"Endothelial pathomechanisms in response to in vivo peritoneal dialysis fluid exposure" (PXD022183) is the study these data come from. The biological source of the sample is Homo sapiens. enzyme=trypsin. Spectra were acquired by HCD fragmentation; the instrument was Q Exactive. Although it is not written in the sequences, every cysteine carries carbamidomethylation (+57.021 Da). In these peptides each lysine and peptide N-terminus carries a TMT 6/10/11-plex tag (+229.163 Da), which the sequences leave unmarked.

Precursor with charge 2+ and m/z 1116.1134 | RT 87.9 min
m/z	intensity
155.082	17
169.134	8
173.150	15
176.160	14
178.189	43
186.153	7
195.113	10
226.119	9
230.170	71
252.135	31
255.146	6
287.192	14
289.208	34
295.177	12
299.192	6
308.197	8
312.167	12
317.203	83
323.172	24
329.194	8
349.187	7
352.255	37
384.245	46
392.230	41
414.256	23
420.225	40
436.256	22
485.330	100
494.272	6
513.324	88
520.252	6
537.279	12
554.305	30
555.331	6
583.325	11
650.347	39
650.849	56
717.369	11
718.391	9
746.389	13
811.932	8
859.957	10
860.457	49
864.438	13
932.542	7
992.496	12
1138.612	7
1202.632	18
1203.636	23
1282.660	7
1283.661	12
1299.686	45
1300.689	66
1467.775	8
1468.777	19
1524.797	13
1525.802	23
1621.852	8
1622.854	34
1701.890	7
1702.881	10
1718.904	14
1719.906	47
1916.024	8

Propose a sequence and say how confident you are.
SPVPPGPAPPLQFYPQGPR
Match confidence: 99%

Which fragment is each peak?
155.082 = PG internal | 195.113 = PP internal | 226.119 = PQ internal | 230.170 = whole tag | 252.135 = PPG internal | 255.146 = y2-NH3 | 289.208 = a1 | 308.197 = PPL internal | 312.167 = y3-NH3 | 317.203 = b1 | 323.172 = PGPA internal | 329.194 = y3 | 349.187 = PPGP internal | 414.256 = b2 | 420.225 = PPGPA internal | 436.256 = PPLQ internal | 485.330 = a3 | 513.324 = b3 | 537.279 = y5-NH3 | 554.305 = y5 | 583.325 = PPLQF internal | 650.347 = y11 2+ | 650.849 = y11 2+ M+1 | 717.369 = y6 | 746.389 = PPLQFY internal | 859.957 = y16 2+ | 864.438 = y7 | 932.542 = b8 | 992.496 = y8 | 1202.632 = y10 | 1203.636 = y10 M+1 | 1282.660 = y11-NH3 | 1299.686 = y11 | 1300.689 = y11 M+1 | 1467.775 = y13 | 1524.797 = y14 | 1525.802 = y14 M+1 | 1621.852 = y15 | 1701.890 = y16-NH3 | 1702.881 = y16-NH3 M+1 | 1718.904 = y16

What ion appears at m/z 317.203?
At m/z 317.203: b1, corresponding to the first residue (S), charge 1+.

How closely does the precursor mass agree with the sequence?
Using the theoretical m/z of 1116.1124, one obtains an error of +0.9 ppm.

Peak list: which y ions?
y3, y5, y6, y7, y8, y10, y11, y13, y14, y15 and y16.